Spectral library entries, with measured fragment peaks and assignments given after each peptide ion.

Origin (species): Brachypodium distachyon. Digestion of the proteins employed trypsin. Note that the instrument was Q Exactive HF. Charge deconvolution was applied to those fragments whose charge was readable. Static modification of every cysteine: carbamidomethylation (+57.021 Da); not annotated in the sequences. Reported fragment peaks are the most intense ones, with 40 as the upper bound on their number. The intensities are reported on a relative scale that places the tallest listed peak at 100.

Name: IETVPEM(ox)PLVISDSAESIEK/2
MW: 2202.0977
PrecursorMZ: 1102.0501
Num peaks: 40
129.102 18 y1-H2O
130.086 9 y1-NH3
136.076 11
147.112 12 y1
173.129 10 int. TV-CO
175.119 9
199.108 7 int. PE-CO
201.123 7 int. TV
215.139 14 a2
227.103 22 int. PE
243.134 52 b2
276.155 7 y2
300.155 7
302.117 9
326.171 78 b3-H2O
344.181 78 b3
374.138 98 int. PEM(ox)
397.247 14
400.229 7
415.199 7
415.255 7
425.238 31 b4-H2O
476.270 9 y4
584.274 12 int. PEM(ox)PL
683.344 24 int. PEM(ox)PLV
763.382 16 y7
796.421 9
881.925 8
965.444 41 y9
1078.527 63 y10
1177.602 10 y11
1190.633 7
1297.619 7
1362.622 10
1387.734 97 y13
1534.762 10 y14
1696.846 9
1696.868 25 y16-CH4SO
1760.867 100 y16
1762.859 14
ID confidence: 0.90

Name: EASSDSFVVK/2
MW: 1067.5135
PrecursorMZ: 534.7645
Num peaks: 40
110.072 100
120.081 79 imm F
129.102 72 y1-H2O
130.086 55 y1-NH3
136.076 17
138.066 10
147.113 57 y1
155.081 21
164.118 15
173.092 27 a2
175.121 15
183.076 16 b2-H2O
204.134 14
209.140 93
215.725 28
216.134 16
219.149 63
234.145 62
237.134 66
246.181 15 y2
247.144 37
270.109 11 b3-H2O
275.172 26
318.191 21
336.203 10
404.225 20
430.266 19
590.288 21
595.357 14
694.377 25 y6
753.356 30
781.409 16 y7
791.477 12
824.389 67
838.440 14
868.438 19 y8
937.509 12
971.455 11
1024.614 19
1173.631 15
ID confidence: 0.99

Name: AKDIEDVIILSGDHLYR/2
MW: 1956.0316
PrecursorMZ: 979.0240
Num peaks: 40
129.102 47
175.119 19 y1
200.140 17 b2
315.166 31 b3
338.184 10 y2
357.160 12
371.176 8
381.213 12
385.208 13
428.251 21 b4
473.187 10 int. DIED
500.217 15
510.257 15
557.294 15 b5
572.256 15
588.326 60 y4
599.286 28
623.338 10
647.285 11
672.321 26 b6
685.340 9 y5-H2O
718.359 16
743.396 8 a7
746.355 17
753.381 8 b7-H2O
760.374 28 y6
771.391 37 b7
783.366 10
847.406 62 y7
880.424 27
884.476 33 b8
960.489 100 y8
997.555 23 b9
1073.574 95 y9
1110.645 10 b10
1186.661 89 y10
1285.726 33 y11
1400.754 45 y12
1529.801 47 y13
1757.896 11 y15
ID confidence: 0.99

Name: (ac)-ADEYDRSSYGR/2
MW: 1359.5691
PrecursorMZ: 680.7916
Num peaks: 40
110.072 2
129.102 20
136.076 2 imm Y
147.113 3
158.092 2 y1-NH3
173.092 2
175.119 7 y1
199.108 2
200.139 2
214.899 3
227.103 9
228.170 3
229.082 2 b2
245.076 2
284.125 2
326.171 8
344.995 3
454.266 5
487.303 2
551.219 2
569.270 3 y5
584.197 2
595.823 2
616.344 3
662.331 2
725.367 12 y6
744.435 5
823.366 3 y7-NH3
857.509 2
928.552 3
951.522 4
986.431 2 y8-NH3
1003.449 4 y8
1074.486 7
1132.501 16 y9
1279.640 4
1340.704 2
1358.727 26
1360.568 100 parent
1404.781 2
ID confidence: 0.99

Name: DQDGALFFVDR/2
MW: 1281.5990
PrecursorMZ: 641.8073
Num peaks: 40
110.071 4
120.081 10 imm F
129.066 3
129.102 15
130.086 11
133.061 18
134.993 6
136.076 4
147.113 32
173.129 5
175.119 18 y1
226.082 4 b2-H2O
227.067 5 b2-NH3
237.135 4
237.889 4
244.093 14 b2
248.935 5
260.196 25
281.912 3
283.126 5
290.147 3 y2
311.120 14
323.907 5
326.915 3
331.237 5
339.903 6
354.164 10
355.903 18
359.241 3
373.907 3
382.159 100
447.235 4
495.241 4
536.283 13 y4
683.347 19 y5
717.894 4
796.430 14 y6
924.490 9 y8
1039.518 10 y9
1040.539 5
ID confidence: 0.99

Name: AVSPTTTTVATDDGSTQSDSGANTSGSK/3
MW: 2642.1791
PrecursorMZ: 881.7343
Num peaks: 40
129.102 9 y1-H2O
136.076 3
143.118 6 a2
147.113 3 y1
171.113 10 b2
175.120 5
187.072 3
216.098 3 int. SGA
230.114 3
256.130 4
258.145 3 b3
291.168 3 y3
335.174 4
355.198 4 b4
378.199 6 y4
406.214 5
479.247 3 y5
519.295 4
529.335 32
539.285 3 b6-H2O
547.289 5
580.286 4
593.289 6 y6
636.368 5
721.347 8 y8
808.378 11 y9
818.414 6
864.445 3
865.511 3
883.526 100
923.409 13 y10
975.444 4
992.424 5 y11-H2O
1010.436 22 y11
1093.481 3
1121.476 3 y12-NH3
1138.493 4 y12
1182.590 5
1239.548 3 y13
1744.861 5
ID confidence: 0.99